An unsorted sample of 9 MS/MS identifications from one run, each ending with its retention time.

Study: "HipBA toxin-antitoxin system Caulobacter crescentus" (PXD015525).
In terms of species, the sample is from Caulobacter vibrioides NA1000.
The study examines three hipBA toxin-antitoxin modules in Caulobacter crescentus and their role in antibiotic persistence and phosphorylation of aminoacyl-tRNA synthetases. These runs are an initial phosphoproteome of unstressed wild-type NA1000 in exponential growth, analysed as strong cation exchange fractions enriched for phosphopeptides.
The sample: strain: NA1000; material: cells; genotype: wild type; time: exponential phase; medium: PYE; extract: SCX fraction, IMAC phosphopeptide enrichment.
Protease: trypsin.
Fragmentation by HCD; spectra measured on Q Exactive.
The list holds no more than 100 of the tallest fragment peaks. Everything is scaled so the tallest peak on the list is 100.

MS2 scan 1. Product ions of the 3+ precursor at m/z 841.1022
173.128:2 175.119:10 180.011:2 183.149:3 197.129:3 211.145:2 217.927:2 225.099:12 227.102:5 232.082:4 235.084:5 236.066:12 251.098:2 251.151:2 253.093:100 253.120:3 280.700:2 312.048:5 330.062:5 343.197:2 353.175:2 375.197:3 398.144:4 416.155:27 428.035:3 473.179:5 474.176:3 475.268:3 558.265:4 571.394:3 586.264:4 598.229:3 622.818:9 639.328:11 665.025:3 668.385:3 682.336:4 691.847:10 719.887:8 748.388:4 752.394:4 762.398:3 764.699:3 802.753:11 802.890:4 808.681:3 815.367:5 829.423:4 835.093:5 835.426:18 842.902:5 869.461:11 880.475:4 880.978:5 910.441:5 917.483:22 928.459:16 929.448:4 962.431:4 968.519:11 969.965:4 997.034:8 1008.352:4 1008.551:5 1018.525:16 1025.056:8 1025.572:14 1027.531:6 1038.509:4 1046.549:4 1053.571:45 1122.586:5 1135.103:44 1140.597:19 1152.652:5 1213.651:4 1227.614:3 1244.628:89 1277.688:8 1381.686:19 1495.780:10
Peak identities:
253.093  b2
1244.628  y11
1053.571  y19²⁺
1135.103  y20²⁺
416.155  b3
917.483  y8
1381.686  y12
1140.597  b10
835.426  precursor-NH3³⁺
928.459  b8
1018.525  y9
225.099  a2
802.753  y21³⁺
968.519  y17²⁺
639.328  b11²⁺
175.119  y1
622.818  y11²⁺
1025.056  y18²⁺
1027.531  b9
473.179  b4
227.102  PE internal
835.093  precursor-H2O³⁺
1122.586  b10-H2O
910.441  b8-H2O
815.367  b7
235.084  b2-H2O
586.264  b5
682.336  y12-H2O²⁺
398.144  b3-H2O
558.265  a5
1227.614  y11-NH3
251.151  LH internal
343.197  LTQ internal
Leading candidate: DHYGLTQLVLHPETPGFNVVER, very high
Recorded at 27.6 min

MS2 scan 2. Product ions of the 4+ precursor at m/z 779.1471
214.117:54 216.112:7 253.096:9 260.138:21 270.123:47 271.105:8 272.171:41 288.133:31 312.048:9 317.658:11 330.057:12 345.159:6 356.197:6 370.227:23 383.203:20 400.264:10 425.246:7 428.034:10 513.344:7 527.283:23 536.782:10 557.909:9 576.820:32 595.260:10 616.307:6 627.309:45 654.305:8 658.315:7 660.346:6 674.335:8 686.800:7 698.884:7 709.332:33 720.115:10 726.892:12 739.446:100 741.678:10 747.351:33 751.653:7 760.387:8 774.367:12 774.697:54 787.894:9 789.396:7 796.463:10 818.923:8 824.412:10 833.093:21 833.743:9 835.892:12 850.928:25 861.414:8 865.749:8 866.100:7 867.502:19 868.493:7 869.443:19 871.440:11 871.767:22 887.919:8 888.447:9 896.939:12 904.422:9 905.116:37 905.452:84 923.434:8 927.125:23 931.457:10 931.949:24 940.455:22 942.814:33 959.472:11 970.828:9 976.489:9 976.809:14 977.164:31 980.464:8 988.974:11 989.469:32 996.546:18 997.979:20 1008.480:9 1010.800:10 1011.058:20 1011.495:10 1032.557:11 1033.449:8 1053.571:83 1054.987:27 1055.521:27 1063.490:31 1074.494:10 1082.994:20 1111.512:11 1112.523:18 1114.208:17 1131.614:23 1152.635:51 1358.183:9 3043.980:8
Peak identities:
739.446  y6
905.452  y25³⁺ 13C
1053.571  y9
1152.635  y10
270.123  b2-H2O
272.171  y2
905.116  y25³⁺
942.814  y26³⁺
576.820  y10²⁺
288.133  b2
931.949  b17²⁺
527.283  y9²⁺
370.227  y6²⁺
871.767  y24³⁺ 13C
260.138  a2
833.093  y23³⁺
383.203  b3-H2O
867.502  y7
996.546  y8
726.892  y14²⁺
871.440  y24³⁺
400.264  y3
1074.494  b9-NH3
976.489  y27³⁺
923.434  b17-NH3²⁺
513.344  y4
425.246  y7-H2O²⁺
Leading candidate: WTITDGFNRVNEVEGSGVVGEQPELKPR, very high
Recorded at 26.2 min

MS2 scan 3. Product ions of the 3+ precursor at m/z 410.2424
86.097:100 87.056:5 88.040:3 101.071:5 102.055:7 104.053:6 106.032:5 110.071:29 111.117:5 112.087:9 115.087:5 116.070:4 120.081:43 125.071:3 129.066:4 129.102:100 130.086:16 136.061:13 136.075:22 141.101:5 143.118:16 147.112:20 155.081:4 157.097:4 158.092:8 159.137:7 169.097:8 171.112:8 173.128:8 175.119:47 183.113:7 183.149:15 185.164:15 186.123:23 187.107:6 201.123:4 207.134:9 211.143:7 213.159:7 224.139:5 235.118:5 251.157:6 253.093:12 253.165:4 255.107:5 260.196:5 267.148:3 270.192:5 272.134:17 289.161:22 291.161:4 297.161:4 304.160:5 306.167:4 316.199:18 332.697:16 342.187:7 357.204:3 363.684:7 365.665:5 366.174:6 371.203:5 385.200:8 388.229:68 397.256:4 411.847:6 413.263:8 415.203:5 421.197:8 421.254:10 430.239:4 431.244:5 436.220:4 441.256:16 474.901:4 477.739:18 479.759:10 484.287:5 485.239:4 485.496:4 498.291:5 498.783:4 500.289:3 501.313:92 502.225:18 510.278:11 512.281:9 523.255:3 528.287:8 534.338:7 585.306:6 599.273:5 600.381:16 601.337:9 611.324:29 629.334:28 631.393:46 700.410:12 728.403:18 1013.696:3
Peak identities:
86.097  immonium L/I
501.313  y4
388.229  y3
175.119  y1
611.324  b7-H2O
629.334  b7
289.161  y2
728.403  b8
272.134  y2-NH3
441.256  b5
600.381  y5
700.410  a8
510.278  b6-H2O
601.337  a7
112.087  immonium R-NH3
158.092  y1-NH3
413.263  a5
528.287  b6
342.187  b4
251.157  y4²⁺
87.056  immonium N
484.287  y4-NH3
371.203  y3-NH3
306.167  b7-H2O²⁺
500.289  a6
Leading candidate: GRGAVSTVLVNR, very high
Recorded at 16.2 min

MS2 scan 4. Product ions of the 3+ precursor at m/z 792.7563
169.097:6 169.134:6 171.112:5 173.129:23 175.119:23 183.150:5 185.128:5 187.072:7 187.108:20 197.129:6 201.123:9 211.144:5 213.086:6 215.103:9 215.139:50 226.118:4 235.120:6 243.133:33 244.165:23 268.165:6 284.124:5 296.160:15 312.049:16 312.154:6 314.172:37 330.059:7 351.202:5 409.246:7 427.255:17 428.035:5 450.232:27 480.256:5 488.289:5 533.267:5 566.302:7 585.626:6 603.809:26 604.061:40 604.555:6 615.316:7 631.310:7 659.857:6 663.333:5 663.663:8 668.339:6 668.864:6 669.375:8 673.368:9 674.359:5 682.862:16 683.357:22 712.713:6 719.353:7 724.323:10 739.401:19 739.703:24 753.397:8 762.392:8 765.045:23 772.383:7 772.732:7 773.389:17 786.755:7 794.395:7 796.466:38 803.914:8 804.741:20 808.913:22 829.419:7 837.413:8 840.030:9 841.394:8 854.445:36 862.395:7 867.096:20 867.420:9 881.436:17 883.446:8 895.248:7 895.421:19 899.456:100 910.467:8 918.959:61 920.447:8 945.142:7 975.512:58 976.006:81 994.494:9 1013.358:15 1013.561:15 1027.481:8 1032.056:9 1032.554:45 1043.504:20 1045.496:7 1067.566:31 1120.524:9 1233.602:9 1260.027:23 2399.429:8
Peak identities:
899.456  y8
976.006  y17²⁺ 13C
918.959  y16²⁺
975.512  y17²⁺
215.139  a2
314.172  b3
854.445  y15²⁺
243.133  b2
1067.566  y19²⁺
450.232  y8²⁺
175.119  y1
739.401  b13²⁺
881.436  y8-H2O
427.255  b4
682.862  b12²⁺
296.160  b3-H2O
673.368  y6
1032.056  y18²⁺
910.467  y16-NH3²⁺
669.375  b6
753.397  y13²⁺
803.914  y14²⁺
566.302  y10-H2O²⁺
631.310  y11-NH3²⁺
786.755  precursor-H2O³⁺
409.246  b4-H2O
183.150  LP-CO internal
674.359  b12-NH3²⁺
488.289  y4
185.128  LA internal
211.144  LP internal
Leading candidate: ELALLETTAREHLPENAEIAR, very high
Apparently also in the isolation window: SLEAEGHIPGELVFGVDEHNPK [z=3] - b2 201.123, y2 244.165, b7 724.323, b8 837.413, y8 895.421, b11 1120.524
Recorded at 24.7 min

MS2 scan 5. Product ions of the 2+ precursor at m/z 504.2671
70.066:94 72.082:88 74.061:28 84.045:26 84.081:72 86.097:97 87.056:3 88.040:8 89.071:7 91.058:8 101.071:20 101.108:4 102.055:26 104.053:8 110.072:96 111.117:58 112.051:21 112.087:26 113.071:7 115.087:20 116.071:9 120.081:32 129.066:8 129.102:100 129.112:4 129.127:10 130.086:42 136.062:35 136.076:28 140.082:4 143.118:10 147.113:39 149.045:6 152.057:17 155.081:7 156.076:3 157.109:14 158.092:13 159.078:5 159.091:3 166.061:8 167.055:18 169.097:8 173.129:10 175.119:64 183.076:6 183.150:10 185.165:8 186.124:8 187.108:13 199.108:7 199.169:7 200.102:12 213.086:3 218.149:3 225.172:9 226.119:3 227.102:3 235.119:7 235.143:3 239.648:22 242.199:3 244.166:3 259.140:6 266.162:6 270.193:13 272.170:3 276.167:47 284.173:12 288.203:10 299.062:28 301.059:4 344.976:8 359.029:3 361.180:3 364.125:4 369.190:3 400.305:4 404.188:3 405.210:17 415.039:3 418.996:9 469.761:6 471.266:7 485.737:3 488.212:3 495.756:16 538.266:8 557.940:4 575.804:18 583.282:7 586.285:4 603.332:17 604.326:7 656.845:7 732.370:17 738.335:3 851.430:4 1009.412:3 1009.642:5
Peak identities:
86.097  immonium L/I
175.119  y1
276.167  y2
120.081  immonium F
74.061  immonium T
84.045  immonium E-H2O
102.055  immonium E
112.087  immonium R-NH3
405.210  y3
732.370  b6
495.756  precursor-NH3²⁺
157.109  y1-H2O
158.092  y1-NH3
270.193  b2
88.040  immonium D
259.140  y2-NH3
129.112  a1
851.430  y7
242.199  a2
738.335  y6
Leading candidate: RLFADETR, very high
Recorded at 15.3 min

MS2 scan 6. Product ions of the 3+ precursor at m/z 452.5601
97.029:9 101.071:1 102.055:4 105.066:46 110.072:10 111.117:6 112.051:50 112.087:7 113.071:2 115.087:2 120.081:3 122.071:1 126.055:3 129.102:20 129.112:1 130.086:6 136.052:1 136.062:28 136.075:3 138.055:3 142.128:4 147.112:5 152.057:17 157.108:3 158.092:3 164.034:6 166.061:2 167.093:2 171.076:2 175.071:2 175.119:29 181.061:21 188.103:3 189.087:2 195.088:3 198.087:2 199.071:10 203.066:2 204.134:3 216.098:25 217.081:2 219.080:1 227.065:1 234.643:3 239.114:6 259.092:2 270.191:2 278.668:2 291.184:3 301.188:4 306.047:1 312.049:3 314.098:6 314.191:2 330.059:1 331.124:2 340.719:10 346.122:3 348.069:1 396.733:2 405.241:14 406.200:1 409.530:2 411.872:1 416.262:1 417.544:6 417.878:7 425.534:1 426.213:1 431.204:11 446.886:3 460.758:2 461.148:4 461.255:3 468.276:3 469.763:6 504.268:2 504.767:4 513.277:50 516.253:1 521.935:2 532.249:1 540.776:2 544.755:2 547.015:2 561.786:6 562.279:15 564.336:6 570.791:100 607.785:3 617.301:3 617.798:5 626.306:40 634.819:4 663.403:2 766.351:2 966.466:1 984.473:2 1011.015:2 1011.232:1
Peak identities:
570.791  y9²⁺
513.277  y8²⁺
626.306  y10-NH3²⁺
175.119  y1
216.098  b2
562.279  y9-NH3²⁺
405.241  y6²⁺
340.719  y5²⁺
199.071  b2-NH3
110.072  immonium H
112.087  immonium R-NH3
469.763  y7²⁺
314.098  b3-NH3
564.336  y4-NH3
561.786  y9-H2O²⁺
102.055  immonium E
504.767  y8-NH3²⁺
461.148  DSEE internal
634.819  y10²⁺
291.184  y4²⁺
157.108  y1-H2O
446.886  precursor-NH3³⁺
188.103  a2
346.122  SEE internal
158.092  y1-NH3
468.276  y3
234.643  y3²⁺
663.403  y5-NH3
331.124  b3
203.066  DS internal
198.087  b2-H2O
504.268  y8-H2O²⁺
314.191  y2-NH3
217.081  SE internal
460.758  y7-H2O²⁺
175.071  DS-CO internal
259.092  EE internal
189.087  SE-CO internal
101.071  immonium Q
129.112  immonium R
Leading candidate: SQDSEEVIHRR, very high
Recorded at 10.5 min

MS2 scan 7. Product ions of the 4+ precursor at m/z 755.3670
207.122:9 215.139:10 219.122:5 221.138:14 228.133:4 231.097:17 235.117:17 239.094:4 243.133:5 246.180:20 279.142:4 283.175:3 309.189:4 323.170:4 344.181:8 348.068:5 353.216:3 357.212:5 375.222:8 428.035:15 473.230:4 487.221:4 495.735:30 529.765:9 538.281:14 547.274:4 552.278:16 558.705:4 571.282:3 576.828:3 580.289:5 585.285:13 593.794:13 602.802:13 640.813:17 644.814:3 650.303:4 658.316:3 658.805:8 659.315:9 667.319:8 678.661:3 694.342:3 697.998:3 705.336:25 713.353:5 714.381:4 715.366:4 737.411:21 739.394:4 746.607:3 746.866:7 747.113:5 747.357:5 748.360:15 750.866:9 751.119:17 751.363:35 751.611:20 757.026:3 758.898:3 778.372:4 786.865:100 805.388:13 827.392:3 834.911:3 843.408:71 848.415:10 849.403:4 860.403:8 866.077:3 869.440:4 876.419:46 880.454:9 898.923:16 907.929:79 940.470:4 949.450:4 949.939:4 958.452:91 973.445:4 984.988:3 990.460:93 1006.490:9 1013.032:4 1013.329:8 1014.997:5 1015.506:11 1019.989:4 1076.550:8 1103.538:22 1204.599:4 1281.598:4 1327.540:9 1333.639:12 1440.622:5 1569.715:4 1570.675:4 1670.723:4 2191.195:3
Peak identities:
786.865  y14²⁺
990.460  b9
958.452  y17²⁺
907.929  y16²⁺
843.408  y15²⁺
876.419  b8
751.363  y7
495.735  b9²⁺
705.336  y13²⁺
1103.538  b10
246.180  y2
231.097  TE internal
640.813  y12²⁺
751.119  precursor-H2O⁴⁺ 13C
898.923  y16-H2O²⁺
552.278  b10²⁺
748.360  b6
593.794  b11-H2O²⁺
602.802  b11²⁺
805.388  b7
1333.639  b12
1015.506  y18²⁺ 13C
215.139  LT internal
750.866  precursor-H2O⁴⁺
1006.490  y18-NH3²⁺
375.222  y3
344.181  LTE internal
667.319  b12²⁺
658.805  b12-NH3²⁺
243.133  EI internal
357.212  y3-H2O
1014.997  y18²⁺
487.221  b9-NH3²⁺
547.274  y5
949.939  y17-NH3²⁺
473.230  y4-NH3
1204.599  b11
228.133  NL internal
949.450  y17-H2O²⁺
973.445  b9-NH3
658.316  b12-H2O²⁺
694.342  y6
Leading candidate: YGLREEGANLTEIYENTRASGFGDEVK, very high
Recorded at 26.6 min

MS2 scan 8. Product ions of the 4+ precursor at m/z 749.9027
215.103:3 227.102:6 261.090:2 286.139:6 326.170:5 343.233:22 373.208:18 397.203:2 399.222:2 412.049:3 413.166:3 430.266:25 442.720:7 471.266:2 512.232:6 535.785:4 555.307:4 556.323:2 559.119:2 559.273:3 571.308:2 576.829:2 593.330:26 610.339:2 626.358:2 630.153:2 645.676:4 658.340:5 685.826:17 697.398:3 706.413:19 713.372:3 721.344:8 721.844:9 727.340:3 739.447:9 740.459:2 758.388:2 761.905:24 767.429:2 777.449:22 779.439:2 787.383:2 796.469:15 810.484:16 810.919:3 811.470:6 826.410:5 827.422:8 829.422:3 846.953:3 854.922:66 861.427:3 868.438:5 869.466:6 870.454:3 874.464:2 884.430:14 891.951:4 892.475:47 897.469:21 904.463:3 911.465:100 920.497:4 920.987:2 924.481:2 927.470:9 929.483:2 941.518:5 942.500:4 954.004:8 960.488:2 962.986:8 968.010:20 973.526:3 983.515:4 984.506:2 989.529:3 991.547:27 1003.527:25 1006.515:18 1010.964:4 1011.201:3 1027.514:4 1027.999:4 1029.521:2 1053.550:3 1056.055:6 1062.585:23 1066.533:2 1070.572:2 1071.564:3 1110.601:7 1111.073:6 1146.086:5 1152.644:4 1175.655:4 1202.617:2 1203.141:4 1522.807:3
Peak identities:
911.465  b17²⁺
854.922  b16²⁺
892.475  y8
991.547  y9
593.330  y5
1003.527  b19²⁺
430.266  y4
1062.585  y10
343.233  y3
777.449  y7
968.010  b18²⁺
706.413  y6
685.826  b12²⁺
721.844  b13²⁺ 13C
721.344  b13²⁺
1110.601  y21-H2O²⁺
286.139  AVD internal
227.102  PE internal
1146.086  b22²⁺
826.410  b15²⁺
645.676  b18³⁺
1175.655  y11
215.103  VD internal
413.166  PEDA internal
973.526  y9-H2O
1029.521  b9
399.222  IAVD internal
874.464  y8-H2O
Leading candidate: GYVPADRNRPEDAPIGLIAVDALYSPVK, very high
Apparently also in the isolation window: LGRLDAIAMEAAEQTGRLDVPEVADPEK [z=4] - y3 373.208, y5 559.273, b6 626.358, y6 658.340, b7 739.447, y7 787.383, b8 810.484, y8 884.430, b9 941.518, b10 1070.572
Recorded at 29.4 min

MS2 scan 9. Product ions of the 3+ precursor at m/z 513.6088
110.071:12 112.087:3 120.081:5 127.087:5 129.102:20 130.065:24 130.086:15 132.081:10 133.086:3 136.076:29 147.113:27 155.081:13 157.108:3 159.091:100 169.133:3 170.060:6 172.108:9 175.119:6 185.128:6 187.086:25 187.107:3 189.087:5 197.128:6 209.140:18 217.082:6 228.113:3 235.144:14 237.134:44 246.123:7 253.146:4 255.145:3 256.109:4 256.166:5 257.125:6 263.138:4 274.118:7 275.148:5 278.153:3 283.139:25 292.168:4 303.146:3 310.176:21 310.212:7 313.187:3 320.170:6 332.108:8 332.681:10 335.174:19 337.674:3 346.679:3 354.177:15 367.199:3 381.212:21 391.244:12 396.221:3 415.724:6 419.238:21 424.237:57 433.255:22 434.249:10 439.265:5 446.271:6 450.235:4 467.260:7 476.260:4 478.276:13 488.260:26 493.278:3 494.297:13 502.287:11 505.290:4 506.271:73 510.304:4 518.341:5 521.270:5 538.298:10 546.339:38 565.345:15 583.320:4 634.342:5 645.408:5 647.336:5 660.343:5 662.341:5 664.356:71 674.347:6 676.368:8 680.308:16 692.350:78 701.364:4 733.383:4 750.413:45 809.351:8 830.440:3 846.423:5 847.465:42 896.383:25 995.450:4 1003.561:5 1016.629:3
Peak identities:
159.091  immonium W
692.350  b5
506.271  b4
664.356  a5
424.237  y8²⁺
750.413  y7
847.465  y8
136.076  immonium Y
147.113  y1
488.260  b4-H2O
283.139  PGQ internal
310.176  y2
419.238  b3
381.212  y3
129.102  y1-H2O
354.177  PGQA internal
130.086  y1-NH3
235.144  YV-CO internal
155.081  PG internal
494.297  y4
478.276  a4
391.244  a3
538.298  PGQALA internal
676.368  y6-NH3
246.123  SW-CO internal
467.260  PGQAL internal
274.118  SW internal
257.125  GQA internal
320.170  b2
415.724  y8-NH3²⁺
185.128  AL internal
256.166  ALA internal
127.087  PG-CO internal
846.423  b7
256.109  SW-H2O internal
263.138  YV internal
733.383  y7-NH3
367.199  y7-NH3²⁺
346.679  b5²⁺
112.087  immonium R-NH3
313.187  QAL internal
830.440  y8-NH3
337.674  b5-H2O²⁺
187.107  VS internal
303.146  b2-NH3
Leading candidate: RYVSWPGQALAYK, very high
Apparently also in the isolation window: HVPVLVSEDMVGMK [z=3] - b2 237.134, y2 278.153, y3 335.174, b4 433.255, b5 546.339, b6 645.408, y6 680.308, y7 809.351, y8 896.383, y9 995.450
Recorded at 23.3 min